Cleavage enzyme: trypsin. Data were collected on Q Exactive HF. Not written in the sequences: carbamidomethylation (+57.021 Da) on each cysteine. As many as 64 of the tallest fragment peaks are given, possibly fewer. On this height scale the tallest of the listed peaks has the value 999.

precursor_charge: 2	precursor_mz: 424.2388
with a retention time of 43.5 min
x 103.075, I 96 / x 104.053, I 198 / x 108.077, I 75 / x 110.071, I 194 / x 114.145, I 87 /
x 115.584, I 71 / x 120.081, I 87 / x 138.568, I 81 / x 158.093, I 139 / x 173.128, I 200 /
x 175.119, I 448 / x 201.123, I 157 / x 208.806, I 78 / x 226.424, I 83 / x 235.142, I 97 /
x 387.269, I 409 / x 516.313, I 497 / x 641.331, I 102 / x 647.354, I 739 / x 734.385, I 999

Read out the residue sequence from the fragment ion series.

At charge 2+, a precursor m/z of 424.2388 gives a neutral mass of 846.463 Da.

y series, read from the C-terminus, beginning at water plus a proton (19.018):
y1 175.119: +156.101 = R
y3 387.269: +212.150 = a mass that would fit L/I + V
y4 516.313: +129.044 = E
y5 647.354: +131.041 = M
y6 734.385: +87.031 = S
The whole peptide (MH+) lies 113.09 above the last y ion, matching L/I

Reading, N- to C-terminus: LSME(212.150 Da)R (unresolved stretches are given as masses). Any L could be I.

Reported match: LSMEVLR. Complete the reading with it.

212.150: VL, 212.152 by calculation
The whole peptide comes to 846.463 Da, against 846.463 measured.

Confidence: 99%
Peak identities:
104.05 imm M
158.09 y1-NH3
173.13 a2
175.12 y1
201.12 b2
387.27 y3
516.31 y4
647.35 y5
734.39 y6